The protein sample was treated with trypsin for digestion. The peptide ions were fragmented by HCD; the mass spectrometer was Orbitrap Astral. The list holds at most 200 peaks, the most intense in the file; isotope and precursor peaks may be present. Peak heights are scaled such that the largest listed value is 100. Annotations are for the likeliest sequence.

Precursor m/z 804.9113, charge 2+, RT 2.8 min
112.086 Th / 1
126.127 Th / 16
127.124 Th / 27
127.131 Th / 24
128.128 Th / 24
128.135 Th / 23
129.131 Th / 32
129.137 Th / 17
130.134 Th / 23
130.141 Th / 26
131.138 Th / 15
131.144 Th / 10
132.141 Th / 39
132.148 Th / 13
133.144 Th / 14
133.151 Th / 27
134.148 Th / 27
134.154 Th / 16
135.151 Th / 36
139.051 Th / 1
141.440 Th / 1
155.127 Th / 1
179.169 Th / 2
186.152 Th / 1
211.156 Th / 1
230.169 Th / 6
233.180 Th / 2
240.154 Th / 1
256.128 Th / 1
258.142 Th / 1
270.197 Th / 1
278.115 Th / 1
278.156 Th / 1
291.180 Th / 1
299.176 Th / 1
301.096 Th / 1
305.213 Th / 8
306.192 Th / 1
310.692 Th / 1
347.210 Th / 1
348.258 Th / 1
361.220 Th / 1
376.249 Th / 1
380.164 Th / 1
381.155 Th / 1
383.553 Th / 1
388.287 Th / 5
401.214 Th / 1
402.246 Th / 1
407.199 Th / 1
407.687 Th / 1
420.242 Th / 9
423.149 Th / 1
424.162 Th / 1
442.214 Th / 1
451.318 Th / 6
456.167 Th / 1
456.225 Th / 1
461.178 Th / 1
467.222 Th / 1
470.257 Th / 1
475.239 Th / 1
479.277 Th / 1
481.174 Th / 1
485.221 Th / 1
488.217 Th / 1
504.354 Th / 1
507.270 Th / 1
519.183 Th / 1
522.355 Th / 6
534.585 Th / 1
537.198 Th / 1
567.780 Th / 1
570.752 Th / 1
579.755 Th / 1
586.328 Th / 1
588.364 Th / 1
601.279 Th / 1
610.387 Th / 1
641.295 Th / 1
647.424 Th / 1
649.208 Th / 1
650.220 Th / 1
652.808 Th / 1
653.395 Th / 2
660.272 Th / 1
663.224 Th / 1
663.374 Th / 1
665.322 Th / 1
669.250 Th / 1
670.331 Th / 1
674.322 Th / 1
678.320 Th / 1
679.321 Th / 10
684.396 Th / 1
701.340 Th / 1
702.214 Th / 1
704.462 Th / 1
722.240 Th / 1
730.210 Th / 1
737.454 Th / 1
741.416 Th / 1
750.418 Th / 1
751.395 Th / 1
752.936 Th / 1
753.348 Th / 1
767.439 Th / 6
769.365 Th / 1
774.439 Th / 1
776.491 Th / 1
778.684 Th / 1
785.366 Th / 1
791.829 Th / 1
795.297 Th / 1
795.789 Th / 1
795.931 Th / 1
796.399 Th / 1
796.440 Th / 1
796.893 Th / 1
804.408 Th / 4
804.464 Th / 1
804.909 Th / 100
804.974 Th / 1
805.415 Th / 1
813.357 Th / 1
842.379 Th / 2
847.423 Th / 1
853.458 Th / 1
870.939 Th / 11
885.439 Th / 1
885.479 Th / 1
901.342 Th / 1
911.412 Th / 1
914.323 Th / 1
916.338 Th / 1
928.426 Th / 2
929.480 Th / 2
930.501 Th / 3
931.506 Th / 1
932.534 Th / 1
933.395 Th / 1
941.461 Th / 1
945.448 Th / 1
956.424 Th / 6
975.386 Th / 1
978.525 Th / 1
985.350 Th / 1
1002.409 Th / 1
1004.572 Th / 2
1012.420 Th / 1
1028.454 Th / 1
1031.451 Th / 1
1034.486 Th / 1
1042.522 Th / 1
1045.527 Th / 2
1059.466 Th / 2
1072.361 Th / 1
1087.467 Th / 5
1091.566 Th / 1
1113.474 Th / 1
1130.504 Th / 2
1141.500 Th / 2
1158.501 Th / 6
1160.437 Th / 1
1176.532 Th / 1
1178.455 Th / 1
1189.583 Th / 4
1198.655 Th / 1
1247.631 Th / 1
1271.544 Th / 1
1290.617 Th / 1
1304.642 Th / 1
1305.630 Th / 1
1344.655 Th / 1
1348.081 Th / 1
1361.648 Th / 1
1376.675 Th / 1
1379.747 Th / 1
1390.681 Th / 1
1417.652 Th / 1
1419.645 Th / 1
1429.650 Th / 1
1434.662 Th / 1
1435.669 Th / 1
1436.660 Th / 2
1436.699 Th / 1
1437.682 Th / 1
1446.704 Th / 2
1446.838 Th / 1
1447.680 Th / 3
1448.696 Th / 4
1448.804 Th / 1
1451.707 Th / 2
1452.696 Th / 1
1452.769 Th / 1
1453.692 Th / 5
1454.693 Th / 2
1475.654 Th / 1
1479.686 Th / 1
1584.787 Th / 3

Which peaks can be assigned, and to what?
451.318 → y1
522.355 → y2
653.395 → y3
767.439 → y4
930.501 → y5
1045.527 → y6
1189.583 → y8
420.242 → b1
507.270 → b2
679.321 → b4
842.379 → b5
956.424 → b6
1087.467 → b7
1158.501 → b8
750.418 → y4-17
479.277 → a2
928.426 → a6
1059.466 → a7
1130.504 → a8
796.399 → precursor-17(2+)
804.909 → precursor(2+)
423.149 → internal SGDY
305.213 → tag ion
126.127 → reporter ion
127.124 → reporter ion
127.131 → reporter ion
128.128 → reporter ion
128.135 → reporter ion
129.131 → reporter ion
129.137 → reporter ion
130.134 → reporter ion
130.141 → reporter ion
131.138 → reporter ion
131.144 → reporter ion
132.141 → reporter ion
132.148 → reporter ion
133.144 → reporter ion
133.151 → reporter ion
134.148 → reporter ion
134.154 → reporter ion
135.151 → reporter ion
796.893 → precursor-17(2+) M+1
805.415 → precursor(2+) M+1
931.506 → y5 M+1

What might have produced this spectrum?
* [TMTpro]-DSGDYNMAK[TMTpro] [very high, 99%]

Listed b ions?
b1, b2, b4, b5, b6, b7 and b8.

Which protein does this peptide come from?
Alpha-endosulfine (ENSA, O43768), residues 66 to 74; it is shared, with other genes numbering 1.

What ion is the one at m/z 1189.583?
The annotation at m/z 1189.583 is y8, which stands for the last 8 residues (SGDYNMAK), charge 1+.